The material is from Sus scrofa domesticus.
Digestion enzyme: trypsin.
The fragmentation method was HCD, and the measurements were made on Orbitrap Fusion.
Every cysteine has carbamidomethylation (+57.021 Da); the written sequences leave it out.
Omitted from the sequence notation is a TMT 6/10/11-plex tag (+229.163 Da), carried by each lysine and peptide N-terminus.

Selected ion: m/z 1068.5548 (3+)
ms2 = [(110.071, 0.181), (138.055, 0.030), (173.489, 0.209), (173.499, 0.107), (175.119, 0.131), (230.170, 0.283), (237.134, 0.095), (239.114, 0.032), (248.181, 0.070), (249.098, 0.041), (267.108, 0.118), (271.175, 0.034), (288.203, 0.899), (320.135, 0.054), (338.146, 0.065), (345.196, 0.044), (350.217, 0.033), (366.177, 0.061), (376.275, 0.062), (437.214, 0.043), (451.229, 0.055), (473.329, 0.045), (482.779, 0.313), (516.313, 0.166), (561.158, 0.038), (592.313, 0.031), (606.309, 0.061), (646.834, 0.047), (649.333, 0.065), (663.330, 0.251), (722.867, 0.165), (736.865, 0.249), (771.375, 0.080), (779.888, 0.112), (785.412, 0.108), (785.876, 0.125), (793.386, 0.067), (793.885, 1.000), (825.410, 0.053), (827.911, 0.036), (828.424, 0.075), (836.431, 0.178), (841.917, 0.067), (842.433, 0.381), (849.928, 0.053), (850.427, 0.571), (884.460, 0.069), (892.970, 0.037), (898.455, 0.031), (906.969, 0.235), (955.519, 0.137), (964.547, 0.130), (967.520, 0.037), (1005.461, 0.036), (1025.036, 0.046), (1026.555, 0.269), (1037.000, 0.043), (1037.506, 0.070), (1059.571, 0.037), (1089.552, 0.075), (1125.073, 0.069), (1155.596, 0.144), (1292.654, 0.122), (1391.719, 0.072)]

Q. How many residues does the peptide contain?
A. 24 amino acid residues.

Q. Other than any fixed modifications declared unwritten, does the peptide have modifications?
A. None.

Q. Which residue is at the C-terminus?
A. Arginine, i.e. R.

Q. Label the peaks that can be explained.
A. 110.071: imm(H); 175.119: y1; 230.170: intact tag; 237.134: internal-VH; 239.114: internal-HE-28; 249.098: internal-HE-18; 267.108: internal-HE; 271.175: y2-17; 288.203: y2; 320.135: internal-HEA-18; 338.146: internal-HEA; 345.196: b1; 350.217: internal-IVH; 366.177: internal-VHE; 437.214: internal-VHEA; 451.229: internal-HEAI; 482.779: b4(2+); 516.313: y4; 606.309: b6(2+); 646.834: y12(2+); 663.330: b7(2+); 736.865: b8(2+); 785.412: y7; 793.885: b9(2+); 825.410: y8-17; 841.917: b10-17(2+); 842.433: y8; 850.427: b10(2+); 898.455: b11-17(2+); 906.969: b11(2+); 955.519: y9; 964.547: b4; 1025.036: b13(2+); 1026.555: y10; 1089.552: b14(2+); 1125.073: b15(2+); 1155.596: y11; 1292.654: y12; 1391.719: y13

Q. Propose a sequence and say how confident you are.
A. DKFDSCNFNLIVHEAIGPGDLDLR (almost certain)

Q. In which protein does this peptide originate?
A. Myosin-binding protein C, cardiac-type (A0A8D0VYE9), residues 317 to 340; number of other genes with the same peptide: 16.